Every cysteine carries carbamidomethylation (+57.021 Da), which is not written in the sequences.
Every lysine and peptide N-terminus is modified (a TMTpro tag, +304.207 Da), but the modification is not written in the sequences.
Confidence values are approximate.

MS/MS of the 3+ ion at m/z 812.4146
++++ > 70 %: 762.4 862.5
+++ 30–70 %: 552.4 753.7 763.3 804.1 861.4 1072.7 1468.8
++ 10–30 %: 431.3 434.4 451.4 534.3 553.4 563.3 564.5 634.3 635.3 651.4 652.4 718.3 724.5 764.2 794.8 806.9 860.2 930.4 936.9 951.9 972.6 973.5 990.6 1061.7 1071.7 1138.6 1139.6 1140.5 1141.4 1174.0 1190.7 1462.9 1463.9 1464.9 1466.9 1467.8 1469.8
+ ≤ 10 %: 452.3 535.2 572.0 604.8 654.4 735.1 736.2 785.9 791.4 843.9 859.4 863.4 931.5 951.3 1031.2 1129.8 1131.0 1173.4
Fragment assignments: y1+ +K 451.4 | y3+ +CL 724.5 | y4+ +H 861.4 | y4++ 431.3 | y7++ +ACD 604.8 | y10++ +AQV 753.7 | y12++ +PN[+0.9840] 859.4 | y14++ +PS 951.9 | b3+ +ASA 534.3 | b5+ +PS 718.3 | b7+ +PN[+0.9840] 930.4 | b15++ 936.9 | y1+ isotope 452.3 | b7+ isotope 931.5
Proposed peptides: {"ASAPSPN[+0.9840]AQVACDHCLK": "fairly high, 95%"}
Modified residues: deamidation on N7; Formula: C90[13C]14H169N25[15N]4O33S2; Calculated mass: 2434.2230 Da; Precursor error: -0.4 ppm; Explained intensity: 22%; Bonds covered: 8 of 16; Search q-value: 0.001; Source protein: E3 ubiquitin/ISG15 ligase TRIM25 (TRIM25, Q14258); Location: 96-112; Observed mass: 2434.222 Da; Stretches of unproven order: A1-A3, P4-S5, P6-N7, A8-V10, A11-D13

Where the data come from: organism=Homo sapiens. The peptides result from digestion with trypsin. Precursors were fragmented using CID; instrument: Orbitrap Fusion Lumos. Fragment m/z values are accurate only to about 0.5.